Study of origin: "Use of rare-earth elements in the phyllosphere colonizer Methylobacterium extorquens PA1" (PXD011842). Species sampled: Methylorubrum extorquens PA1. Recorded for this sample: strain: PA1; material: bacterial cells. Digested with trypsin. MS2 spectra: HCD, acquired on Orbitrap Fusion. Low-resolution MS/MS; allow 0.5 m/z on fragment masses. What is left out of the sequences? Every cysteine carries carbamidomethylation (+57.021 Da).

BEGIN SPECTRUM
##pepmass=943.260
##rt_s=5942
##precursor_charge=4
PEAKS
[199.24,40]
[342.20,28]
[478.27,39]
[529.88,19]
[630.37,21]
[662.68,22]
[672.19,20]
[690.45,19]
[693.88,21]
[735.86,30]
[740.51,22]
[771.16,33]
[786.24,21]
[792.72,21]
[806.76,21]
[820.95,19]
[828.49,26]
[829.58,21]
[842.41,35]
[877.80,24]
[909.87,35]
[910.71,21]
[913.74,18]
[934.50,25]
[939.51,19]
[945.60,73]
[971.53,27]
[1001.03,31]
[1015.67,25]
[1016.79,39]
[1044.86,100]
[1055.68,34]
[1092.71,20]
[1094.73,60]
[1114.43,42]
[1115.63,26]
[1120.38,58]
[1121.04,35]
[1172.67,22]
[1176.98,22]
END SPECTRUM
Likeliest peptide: LIDAPPHNIKLEEIVAQANDFDLVVLHTSVPSFK, 90%
Formula: C173H273N43O51
Matched intensity: 36%
Bonds covered: 10 of 33
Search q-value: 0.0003
From protein: Hopanoid biosynthesis associated radical SAM protein HpnJ (hpnJ, A0A1S1P5S0)
Position in protein: 49-82
Organism: Methylorubrum extorquens
Residues the ladder does not order: L1-D3, P5-I9, K10-E13, A18-V25, L26-V30, P31-K34
Labelled peaks:
  478.27 y4+
  1015.67 y9+
  630.37 y17+++
  1044.86 y19++ +AQ
  1120.38 y30+++
  342.20 b3+ +LID
  971.53 b9+
  735.86 b13++
  792.72 b14++ +I
  842.41 b15++ +V
  877.80 b16++ +A
  199.24 a2+